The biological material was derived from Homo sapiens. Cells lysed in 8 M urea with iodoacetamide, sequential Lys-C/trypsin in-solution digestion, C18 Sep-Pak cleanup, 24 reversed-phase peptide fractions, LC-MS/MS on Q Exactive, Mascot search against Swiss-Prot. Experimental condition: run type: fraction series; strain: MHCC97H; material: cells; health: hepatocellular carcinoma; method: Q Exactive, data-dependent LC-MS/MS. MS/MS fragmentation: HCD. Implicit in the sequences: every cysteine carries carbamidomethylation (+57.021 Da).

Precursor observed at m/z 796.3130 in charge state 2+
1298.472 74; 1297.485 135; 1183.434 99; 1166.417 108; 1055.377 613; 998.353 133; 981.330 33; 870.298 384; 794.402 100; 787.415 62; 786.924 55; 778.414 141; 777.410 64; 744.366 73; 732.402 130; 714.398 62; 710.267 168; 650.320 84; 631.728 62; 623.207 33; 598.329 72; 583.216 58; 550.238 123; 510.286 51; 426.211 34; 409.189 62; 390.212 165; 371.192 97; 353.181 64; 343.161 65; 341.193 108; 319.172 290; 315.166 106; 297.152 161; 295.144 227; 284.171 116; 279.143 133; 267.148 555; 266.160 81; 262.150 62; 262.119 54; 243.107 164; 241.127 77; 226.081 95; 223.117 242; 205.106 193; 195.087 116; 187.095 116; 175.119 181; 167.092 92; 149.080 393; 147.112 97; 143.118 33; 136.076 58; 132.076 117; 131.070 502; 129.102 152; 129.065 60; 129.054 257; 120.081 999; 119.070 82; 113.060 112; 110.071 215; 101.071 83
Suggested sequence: FFNQGQCCCAGSR
How sure: confident, 99%
Could also be: -
Modified residues: only the fixed ones
Chemical formula: C63H94N22O21S3
Monoisotopic mass: 1590.6126 Da
Error: -0.7 ppm
Intensity explained: 49%
Protein: Aldehyde dehydrogenase, mitochondrial (ALDH2, P05091)
Organism: Homo sapiens
Observed mass: 1590.611 Da
Stretches of unproven order: none
Interpreted peaks:
ion	m/z
y1 +R	175.12
y2 +S	262.15
y3 +G	319.17
y4 +A	390.21
y5 +C	550.24
y6 +C	710.27
y7 +C	870.30
y8 +Q	998.35
y9 +G	1055.38
y10 +Q	1183.43
y11 +N	1297.49
b2 +FF	295.14
b3 +N	409.19
y8-NH3	981.33
y10-NH3	1166.42
y10-H2O^2	583.22
a2	267.15
internal-AG	129.07
internal-NQ	243.11
internal-FN	262.12
immonium Q	101.07
immonium F	120.08